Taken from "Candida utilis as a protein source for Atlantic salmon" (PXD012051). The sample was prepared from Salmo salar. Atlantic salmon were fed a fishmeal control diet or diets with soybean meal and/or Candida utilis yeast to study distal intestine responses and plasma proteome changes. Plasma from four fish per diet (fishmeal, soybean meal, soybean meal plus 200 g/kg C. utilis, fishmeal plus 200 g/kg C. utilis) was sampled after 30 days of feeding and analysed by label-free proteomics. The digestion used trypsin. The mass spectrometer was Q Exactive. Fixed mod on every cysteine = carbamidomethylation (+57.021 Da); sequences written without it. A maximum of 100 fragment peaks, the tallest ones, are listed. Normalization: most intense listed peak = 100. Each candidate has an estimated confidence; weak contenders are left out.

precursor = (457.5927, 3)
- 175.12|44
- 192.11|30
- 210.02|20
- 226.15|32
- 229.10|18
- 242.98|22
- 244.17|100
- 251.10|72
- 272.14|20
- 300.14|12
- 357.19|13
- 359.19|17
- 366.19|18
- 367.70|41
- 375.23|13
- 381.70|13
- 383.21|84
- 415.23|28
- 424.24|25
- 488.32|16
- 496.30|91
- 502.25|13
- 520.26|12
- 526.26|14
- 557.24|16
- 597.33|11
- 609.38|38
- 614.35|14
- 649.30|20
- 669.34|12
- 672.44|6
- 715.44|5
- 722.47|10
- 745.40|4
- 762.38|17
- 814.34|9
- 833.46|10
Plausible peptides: {"SFTQANILIAHR": 0.90}
Modified residues: none
Elemental formula: C61H99N19O17
Monoisotopic mass: 1369.7466 Da
Error: +7.0 ppm
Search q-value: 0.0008
Protein match: Zinc finger protein 664-like (LOC106594474, A0ABM3E8M9)
Position in protein: 383-394
Measured neutral mass: 1369.756 Da
Order not shown by the fragments: S1-N6, A10-H11
Matched peaks:
m/z 175.12: y1
m/z 383.21: y3
m/z 192.11: y3^2
m/z 496.30: y4
m/z 609.38: y5
m/z 722.47: y6
m/z 762.38: b7
m/z 366.19: y3-NH3